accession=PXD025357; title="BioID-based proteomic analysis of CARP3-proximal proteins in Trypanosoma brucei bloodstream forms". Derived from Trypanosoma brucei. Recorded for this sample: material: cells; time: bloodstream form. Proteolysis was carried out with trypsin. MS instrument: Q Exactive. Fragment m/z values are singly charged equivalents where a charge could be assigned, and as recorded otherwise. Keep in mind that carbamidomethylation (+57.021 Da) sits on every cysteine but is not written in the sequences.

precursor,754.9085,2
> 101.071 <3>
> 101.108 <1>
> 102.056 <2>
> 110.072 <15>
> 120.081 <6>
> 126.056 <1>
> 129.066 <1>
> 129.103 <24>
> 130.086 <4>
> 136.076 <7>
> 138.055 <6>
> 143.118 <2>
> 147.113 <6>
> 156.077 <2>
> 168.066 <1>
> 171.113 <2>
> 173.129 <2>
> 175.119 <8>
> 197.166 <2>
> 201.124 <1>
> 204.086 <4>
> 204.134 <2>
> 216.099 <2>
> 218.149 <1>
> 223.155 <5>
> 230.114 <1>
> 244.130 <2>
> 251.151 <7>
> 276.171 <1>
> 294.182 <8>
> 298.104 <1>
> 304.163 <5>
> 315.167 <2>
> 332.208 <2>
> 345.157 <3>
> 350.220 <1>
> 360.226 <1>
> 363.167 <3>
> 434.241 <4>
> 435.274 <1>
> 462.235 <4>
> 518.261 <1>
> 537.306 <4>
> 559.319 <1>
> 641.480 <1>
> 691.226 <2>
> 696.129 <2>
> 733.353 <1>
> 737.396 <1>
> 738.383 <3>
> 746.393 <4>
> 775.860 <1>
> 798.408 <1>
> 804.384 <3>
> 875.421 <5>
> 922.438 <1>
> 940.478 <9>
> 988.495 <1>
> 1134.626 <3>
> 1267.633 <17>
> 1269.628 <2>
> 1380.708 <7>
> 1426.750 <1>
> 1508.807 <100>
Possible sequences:
1. KLGGGGVTTSSEIFR 0.90
Mass error: +2.0 ppm; Share of listed intensity explained: 48%; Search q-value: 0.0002; Precursor neutral mass: 1507.802 Da
Interpreted peaks: a(1) at 101.11 | immonium E at 102.06 | immonium F at 120.08 | y(1) at 175.12 | b(7)-18^2 at 276.17 | y(3) at 435.27 | y(6) at 738.38 | precursor-17^2 at 746.39 | y(8) at 940.48 | y(13) at 1267.63 | y(14) at 1380.71 | precursor at 1508.81